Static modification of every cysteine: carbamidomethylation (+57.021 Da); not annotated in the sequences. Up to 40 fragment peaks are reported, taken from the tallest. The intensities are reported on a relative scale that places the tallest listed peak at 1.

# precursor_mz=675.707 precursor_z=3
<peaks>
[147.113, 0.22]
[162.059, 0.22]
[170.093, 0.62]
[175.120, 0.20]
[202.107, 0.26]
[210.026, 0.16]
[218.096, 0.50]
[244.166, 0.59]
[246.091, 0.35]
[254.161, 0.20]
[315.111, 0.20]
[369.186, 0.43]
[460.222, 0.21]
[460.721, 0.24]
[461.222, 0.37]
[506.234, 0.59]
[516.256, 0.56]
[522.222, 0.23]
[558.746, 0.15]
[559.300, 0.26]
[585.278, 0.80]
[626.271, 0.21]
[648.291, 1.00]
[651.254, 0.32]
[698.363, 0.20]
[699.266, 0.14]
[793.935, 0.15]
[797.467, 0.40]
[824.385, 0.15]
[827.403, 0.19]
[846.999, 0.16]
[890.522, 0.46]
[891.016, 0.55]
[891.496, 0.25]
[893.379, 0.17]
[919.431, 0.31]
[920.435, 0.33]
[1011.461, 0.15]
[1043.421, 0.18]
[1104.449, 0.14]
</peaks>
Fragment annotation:
147.113,y1 +K
244.166,y2 +P
797.467,y14(2+)
846.999,y15(2+) +V
890.522,y16(2+) +S
246.091,b2 +NM
315.111,b3-H2O
218.096,a2
891.016,y16(2+) M+1
Sequence: NMSVSLVEHEVIKTTLPK
ID confidence: fairly confident
Chemical formula: C89H153N23O28S
Monoisotopic mass: 2024.0976 Da
Neutral mass: 2024.099 Da
Order not shown by the fragments: N1-M2, S5-L16

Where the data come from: The protease used was trypsin. Instrument used: Q Exactive HF-X. Fragmentation used: HCD.